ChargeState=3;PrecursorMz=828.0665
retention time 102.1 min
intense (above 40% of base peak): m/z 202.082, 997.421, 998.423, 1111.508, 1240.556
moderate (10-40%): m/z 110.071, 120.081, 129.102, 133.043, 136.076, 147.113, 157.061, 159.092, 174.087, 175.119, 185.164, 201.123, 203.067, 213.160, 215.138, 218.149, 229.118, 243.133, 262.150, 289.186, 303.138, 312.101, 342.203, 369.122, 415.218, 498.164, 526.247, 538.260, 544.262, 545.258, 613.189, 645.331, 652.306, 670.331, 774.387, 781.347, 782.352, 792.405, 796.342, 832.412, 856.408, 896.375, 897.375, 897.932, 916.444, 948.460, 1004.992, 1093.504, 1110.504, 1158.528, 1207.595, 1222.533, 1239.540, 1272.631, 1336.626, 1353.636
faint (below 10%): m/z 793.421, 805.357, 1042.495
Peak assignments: 147.11 is y1 +K, 218.15 is y2 +A, 289.19 is y3 +A, 1207.60 is y11, 1336.63 is y12 +E, 832.41 is y15^2 +EVV, 897.93 is y16^2 +M, 948.46 is y17^2 +T, 1004.99 is y18^2 +L, 202.08 is b2 +NS, 129.10 is y1-H2O, 201.12 is y2-NH3, 1272.63 is y12-CH4SO, 174.09 is a2
ID: NSGNTLTMEVVEASM[+15.9949]KNELEAAK, 99%
Modifications: oxidation on M15 | Formula: C101H172N28O40S2 | Share of listed intensity explained: 19% | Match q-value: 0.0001

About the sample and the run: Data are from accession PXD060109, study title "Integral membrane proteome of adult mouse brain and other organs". The biological material was derived from Mus musculus. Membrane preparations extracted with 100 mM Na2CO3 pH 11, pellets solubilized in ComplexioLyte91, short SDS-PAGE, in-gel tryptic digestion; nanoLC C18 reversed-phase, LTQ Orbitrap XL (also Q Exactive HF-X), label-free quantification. Conditions of this sample: genotype: wild type; material: kidney; extract: integral membrane fraction (carbonate-extracted); time: adult. The peptides come from proteins digested with trypsin.